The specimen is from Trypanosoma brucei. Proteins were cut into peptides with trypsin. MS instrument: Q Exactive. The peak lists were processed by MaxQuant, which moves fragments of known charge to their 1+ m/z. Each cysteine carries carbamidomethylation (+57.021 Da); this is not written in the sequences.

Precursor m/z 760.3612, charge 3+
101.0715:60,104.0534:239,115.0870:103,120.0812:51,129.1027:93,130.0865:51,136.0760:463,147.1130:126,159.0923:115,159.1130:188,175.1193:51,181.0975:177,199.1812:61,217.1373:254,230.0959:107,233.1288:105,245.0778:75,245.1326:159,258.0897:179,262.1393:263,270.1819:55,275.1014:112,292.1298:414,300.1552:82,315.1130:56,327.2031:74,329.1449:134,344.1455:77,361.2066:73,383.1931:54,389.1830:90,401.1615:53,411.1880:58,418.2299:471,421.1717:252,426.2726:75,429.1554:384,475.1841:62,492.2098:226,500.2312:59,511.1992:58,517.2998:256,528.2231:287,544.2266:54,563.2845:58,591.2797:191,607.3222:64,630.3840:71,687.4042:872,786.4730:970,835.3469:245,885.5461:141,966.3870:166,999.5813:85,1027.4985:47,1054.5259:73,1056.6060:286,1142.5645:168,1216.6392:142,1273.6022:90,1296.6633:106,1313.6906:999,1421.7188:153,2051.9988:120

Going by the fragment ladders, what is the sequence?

With m/z 760.3612 and charge 3+, the precursor has a neutral mass of 2278.062 Da.

y ladder as read from the C-terminus, with water plus a proton (19.018) as the base:
y1 147.1130: +128.0952 = K
y2 262.1393: +115.0263 = D
y3 361.2066: +99.0673 = V
y4 418.2299: +57.0233 = G
y5 517.2998: +99.0699 = V
y6 630.3840: +113.0842 = L/I
y7 687.4042: +57.0202 = G
y8 786.4730: +99.0688 = V
y9 885.5461: +99.0731 = V
y10 999.5813: +114.0352 = N
y11 1056.6060: +57.0247 = G
y12 1216.6392: +160.0332 = C(+57.02)
y13 1313.6906: +97.0514 = P
End of the y ladder to MH+: 965.38 = a stretch that the mass alone does not identify

Series: b; read from: N-terminus; start: a proton (1.007):
b2 292.1298: +291.1225 = a gap (could be Q + Y, in either order)
b3 421.1717: +129.0419 = E
b4 492.2098: +71.0381 = A
b5 591.2797: +99.0699 = V
b7 835.3469: +244.0672 = a gap (could be D + E, in either order)
b8 966.3870: +131.0401 = M

Putting the steps together: [291.1225]EAV[244.0672]MPCGNVVGLVGVDK. This is not a full sequence. L = Leu or Ile.

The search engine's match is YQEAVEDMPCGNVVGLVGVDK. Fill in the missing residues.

291.1225 = YQ (calculated 291.122)
244.0672 = ED (calculated 244.070)
Whole peptide: calculated 2278.061 Da, measured 2278.062.

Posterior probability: 99%
Peak labels:
- Imm-Q, 101.0715
- Imm-M, 104.0534
- y1-H2O, 129.1027
- y1-NH3, 130.0865
- Imm-Y, 136.0760
- y1, 147.1130
- int PC-CO, 230.0959
- int ED, 245.0778
- int PC, 258.0897
- y2, 262.1393
- int VGL, 270.1819
- b2-NH3, 275.1014
- b2, 292.1298
- int EAV, 300.1552
- int PCG, 315.1130
- int GLVG, 327.2031
- int QEA, 329.1449
- int VED, 344.1455
- y3, 361.2066
- y4, 418.2299
- b3, 421.1717
- int PCGN, 429.1554
- b4-NH3, 475.1841
- b4, 492.2098
- y5, 517.2998
- int PCGNV, 528.2231
- a5, 563.2845
- b5, 591.2797
- y6, 630.3840
- y7, 687.4042
- y8, 786.4730
- b7, 835.3469
- y9, 885.5461
- b8, 966.3870
- y10, 999.5813
- y11, 1056.6060
- y12, 1216.6392
- y13-NH3, 1296.6633
- y13, 1313.6906